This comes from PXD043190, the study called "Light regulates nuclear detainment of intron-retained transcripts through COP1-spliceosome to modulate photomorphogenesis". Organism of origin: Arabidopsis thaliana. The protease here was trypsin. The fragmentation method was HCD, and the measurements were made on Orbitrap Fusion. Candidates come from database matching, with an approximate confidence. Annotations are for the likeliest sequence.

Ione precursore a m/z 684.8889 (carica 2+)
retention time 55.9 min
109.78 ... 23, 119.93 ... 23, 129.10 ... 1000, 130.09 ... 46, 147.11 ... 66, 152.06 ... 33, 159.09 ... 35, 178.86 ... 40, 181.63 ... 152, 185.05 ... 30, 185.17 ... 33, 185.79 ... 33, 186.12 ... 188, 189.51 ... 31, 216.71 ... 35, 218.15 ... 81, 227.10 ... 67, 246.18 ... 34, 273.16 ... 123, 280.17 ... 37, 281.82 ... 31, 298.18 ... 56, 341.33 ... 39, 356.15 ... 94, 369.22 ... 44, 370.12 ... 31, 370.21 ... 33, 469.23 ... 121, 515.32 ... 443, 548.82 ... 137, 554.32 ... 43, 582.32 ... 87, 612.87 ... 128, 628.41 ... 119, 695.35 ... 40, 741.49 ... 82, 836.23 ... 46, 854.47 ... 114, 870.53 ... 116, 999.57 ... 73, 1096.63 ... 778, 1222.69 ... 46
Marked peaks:
147.11 → y1 +K
218.15 → y2 +A
515.32 → y5 +PSL
628.41 → y6 +L
741.49 → y7 +I
870.53 → y8 +E
999.57 → y9 +E
1096.63 → y10 +P
548.82 → y10++
612.87 → y11++ +K
273.16 → b3 +SGK
370.21 → b4 +P
854.47 → b8
1222.69 → b12
129.10 → y1-H2O
130.09 → y1-NH3
186.12 → int. GK
227.10 → int. PE
280.17 → int. LPS-H2O
298.18 → int. LPS
356.15 → int. PEE
369.22 → int. PSLA
469.23 → int. PEEI
582.32 → int. PEEIL
Top candidate: SGKPEEILPSLAK (high)
Mass error: -2.0 ppm
Intensity explained: 85%
Bond coverage: 9 of 12
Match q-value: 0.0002
Measured neutral mass: 1367.763 Da